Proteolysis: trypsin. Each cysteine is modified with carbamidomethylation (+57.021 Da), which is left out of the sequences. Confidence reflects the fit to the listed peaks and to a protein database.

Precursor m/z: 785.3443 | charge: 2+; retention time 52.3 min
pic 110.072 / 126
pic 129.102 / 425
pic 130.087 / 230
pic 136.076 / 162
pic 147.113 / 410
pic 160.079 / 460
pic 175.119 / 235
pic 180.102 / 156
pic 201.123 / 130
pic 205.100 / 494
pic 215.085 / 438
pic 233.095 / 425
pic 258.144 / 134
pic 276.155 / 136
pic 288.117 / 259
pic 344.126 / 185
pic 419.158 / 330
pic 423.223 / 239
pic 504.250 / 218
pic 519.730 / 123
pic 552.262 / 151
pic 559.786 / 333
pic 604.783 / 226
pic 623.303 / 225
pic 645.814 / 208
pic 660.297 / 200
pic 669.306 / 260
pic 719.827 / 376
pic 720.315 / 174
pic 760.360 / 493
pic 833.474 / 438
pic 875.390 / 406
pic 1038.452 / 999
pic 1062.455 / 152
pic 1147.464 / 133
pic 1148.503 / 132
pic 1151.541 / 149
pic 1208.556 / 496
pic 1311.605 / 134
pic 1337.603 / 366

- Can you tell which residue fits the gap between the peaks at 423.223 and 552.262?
  Delta = 129.039; match: glutamate (E) (residue mass 129.043).

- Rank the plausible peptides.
  MTEGIYDHAEFEK
Estimated confidence: fairly high
Close rivals: -

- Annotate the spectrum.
  imm H (110.072), y(1)-18 (129.102), y(1)-17 (130.087), imm Y (136.076), y(1) (147.113), a(2) (205.100), b(2)-18 (215.085), b(2) (233.095), y(2)-18 (258.144), y(2) (276.155), TEG internal (288.117), b(3)-18 (344.126), b(4) (419.158), y(3) (423.223), y(8)^2 (519.730), y(4) (552.262), y(10)^2 (604.783), y(5) (623.303), y(11)-18^2 (660.297), y(11)^2 (669.306), y(12)^2 (719.827), y(6) (760.360), y(7) (875.390), y(8) (1038.452), b(10) (1147.464), y(9) (1151.541), y(10) (1208.556), y(11) (1337.603)

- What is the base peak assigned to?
  The signal at m/z 1038.452 corresponds to y(8), namely the last 8 residues (YDHAEFEK), charge 1+.

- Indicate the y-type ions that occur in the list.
  y1, y2, y3, y4, y5, y6, y7, y8, y9, y10, y11 and y12.

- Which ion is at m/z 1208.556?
  It is y(10) at m/z 1208.556: the last 10 residues (GIYDHAEFEK), charge 1+.

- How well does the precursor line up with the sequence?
  m/z (calc) = 785.3481; error = -4.9 ppm.